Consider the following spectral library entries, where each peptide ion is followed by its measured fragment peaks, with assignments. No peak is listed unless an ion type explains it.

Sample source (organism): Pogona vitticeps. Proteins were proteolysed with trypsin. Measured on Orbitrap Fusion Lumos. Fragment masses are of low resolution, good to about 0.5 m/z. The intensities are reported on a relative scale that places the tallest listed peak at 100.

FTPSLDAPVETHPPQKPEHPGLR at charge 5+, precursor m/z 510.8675
628.6 = 100% y11^2
607.4 = 83% y16^3
910.3 = 27% y16^2
812.2 = 23% y14^2
442.4 = 22% y4
419.5 = 22% y11^3
221.3 = 18% a2
861.7 = 13% y15^2
1003.2 = 12% y18^2
619.6 = 11% y11-H2O^2
747.6 = 11% y13^2
467.3 = 11% y8^2
661.3 = 11% b6
546.4 = 11% b5
Chance of being right: 99%